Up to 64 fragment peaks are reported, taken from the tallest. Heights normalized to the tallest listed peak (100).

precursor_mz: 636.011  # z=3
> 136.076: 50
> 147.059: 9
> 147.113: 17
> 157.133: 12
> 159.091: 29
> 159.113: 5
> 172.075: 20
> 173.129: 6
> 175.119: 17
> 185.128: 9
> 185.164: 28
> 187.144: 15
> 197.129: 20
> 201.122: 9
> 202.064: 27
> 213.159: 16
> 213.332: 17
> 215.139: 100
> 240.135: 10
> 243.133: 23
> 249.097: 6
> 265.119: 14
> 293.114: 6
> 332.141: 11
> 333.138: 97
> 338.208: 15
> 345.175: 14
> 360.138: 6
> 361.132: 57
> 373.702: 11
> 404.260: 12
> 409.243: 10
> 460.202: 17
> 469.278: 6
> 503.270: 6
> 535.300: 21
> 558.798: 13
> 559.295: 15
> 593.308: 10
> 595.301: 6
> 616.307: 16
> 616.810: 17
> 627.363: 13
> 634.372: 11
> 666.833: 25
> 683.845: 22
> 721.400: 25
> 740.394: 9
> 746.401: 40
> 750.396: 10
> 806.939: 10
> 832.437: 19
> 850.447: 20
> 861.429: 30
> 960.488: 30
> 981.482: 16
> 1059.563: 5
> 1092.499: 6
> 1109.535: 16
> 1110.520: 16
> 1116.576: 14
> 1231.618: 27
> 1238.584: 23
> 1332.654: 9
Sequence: EILAIKEQMESVMTRK
Confidence: almost certain
Modified residues: none | Elemental formula: C81H144N22O26S2 | Theoretical neutral mass: 1905.0064 Da | Share of listed intensity explained: 31% | Backbone bonds with an ion: 12 of 15 | Source protein: C-type lectin domain-containing protein (DPMN_100969, A0A9D4R7X0) | Order not shown by the fragments: E1-I2, L3-A4, T14-R15
Fragment assignments: 147.113 (y1+) | 404.260 (y3+) | 535.300 (y4+) | 634.372 (y5+) | 721.400 (y6+) | 850.447 (y7+) | 981.482 (y8+) | 1109.535 (y9+) | 1238.584 (y10+) | 683.845 (y11++) | 740.394 (y12++) | 832.437 (y14++) | 243.133 (b2+) | 593.308 (b10++) | 1092.499 (y9-NH3+) | 338.208 (b3-H2O+) | 409.243 (b4-H2O+) | 215.139 (a2+)

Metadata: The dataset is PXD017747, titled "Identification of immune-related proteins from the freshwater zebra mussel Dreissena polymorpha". Sample species: Dreissena polymorpha. Digestion: trypsin. MS/MS acquired on Q Exactive HF.